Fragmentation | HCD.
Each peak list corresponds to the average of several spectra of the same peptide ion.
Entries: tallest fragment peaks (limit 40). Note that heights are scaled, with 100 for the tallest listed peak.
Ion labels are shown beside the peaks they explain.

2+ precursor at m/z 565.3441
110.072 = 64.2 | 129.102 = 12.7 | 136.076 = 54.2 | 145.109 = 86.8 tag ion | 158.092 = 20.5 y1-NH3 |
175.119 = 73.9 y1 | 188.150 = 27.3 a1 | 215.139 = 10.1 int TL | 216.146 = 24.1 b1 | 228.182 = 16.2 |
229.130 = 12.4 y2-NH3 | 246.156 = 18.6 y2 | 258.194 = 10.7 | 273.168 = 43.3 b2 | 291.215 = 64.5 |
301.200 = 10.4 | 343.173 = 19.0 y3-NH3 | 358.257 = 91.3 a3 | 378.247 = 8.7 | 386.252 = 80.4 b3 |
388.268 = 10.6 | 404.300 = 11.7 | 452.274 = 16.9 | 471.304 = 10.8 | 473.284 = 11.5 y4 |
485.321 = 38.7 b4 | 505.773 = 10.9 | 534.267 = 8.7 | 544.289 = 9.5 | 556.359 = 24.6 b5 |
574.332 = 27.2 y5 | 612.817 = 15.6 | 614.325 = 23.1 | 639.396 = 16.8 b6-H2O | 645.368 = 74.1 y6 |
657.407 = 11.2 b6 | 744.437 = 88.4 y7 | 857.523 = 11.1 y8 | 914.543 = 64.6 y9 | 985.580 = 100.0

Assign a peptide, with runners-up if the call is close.
[iTRAQ4plex]-AGIVATLNAR - 99%